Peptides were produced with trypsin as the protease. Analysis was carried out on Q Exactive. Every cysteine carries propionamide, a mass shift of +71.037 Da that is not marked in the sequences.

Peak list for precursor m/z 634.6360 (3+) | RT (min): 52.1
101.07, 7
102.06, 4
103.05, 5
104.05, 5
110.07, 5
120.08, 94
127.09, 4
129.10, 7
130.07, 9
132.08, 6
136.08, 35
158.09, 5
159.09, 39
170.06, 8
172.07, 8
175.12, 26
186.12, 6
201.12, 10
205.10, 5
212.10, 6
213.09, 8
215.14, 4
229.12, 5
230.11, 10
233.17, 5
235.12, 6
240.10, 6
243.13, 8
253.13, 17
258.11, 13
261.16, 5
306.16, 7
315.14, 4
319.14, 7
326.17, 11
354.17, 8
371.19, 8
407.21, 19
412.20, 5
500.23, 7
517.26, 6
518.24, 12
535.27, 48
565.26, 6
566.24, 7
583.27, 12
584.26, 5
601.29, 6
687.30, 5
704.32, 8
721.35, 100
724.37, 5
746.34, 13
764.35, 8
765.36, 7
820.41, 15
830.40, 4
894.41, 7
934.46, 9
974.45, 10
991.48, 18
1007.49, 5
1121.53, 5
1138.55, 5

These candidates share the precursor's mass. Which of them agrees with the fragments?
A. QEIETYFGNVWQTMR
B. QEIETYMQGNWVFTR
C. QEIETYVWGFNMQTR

A, peptide QEIETYFGNVWQTMR. Series b and y, matched ions: 14 for A, 8 for B and 8 for C.

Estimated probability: 0.99
Annotated peaks: 101.07 a1, 102.06 Imm-E, 104.05 Imm-M, 120.08 Imm-F, 136.08 Imm-Y, 158.09 y1-NH3, 159.09 Imm-W, 172.07 GN internal, 175.12 y1, 205.10 FG internal, 215.14 EI-CO internal, 230.11 a2, 240.10 b2-H2O, 243.13 EI internal, 258.11 b2, 306.16 y2, 315.14 WQ internal, 319.14 FGN internal, 354.17 b3-NH3, 371.19 b3, 407.21 y3, 500.23 b4, 517.26 y4-H2O, 518.24 y4-NH3, 535.27 y4, 583.27 b5-H2O, 584.26 b5-NH3, 601.29 b5, 704.32 y5-NH3, 721.35 y5, 746.34 b6-H2O, 764.35 b6, 820.41 y6, 934.46 y7, 974.45 y8-NH3, 991.48 y8, 1121.53 y9-NH3, 1138.55 y9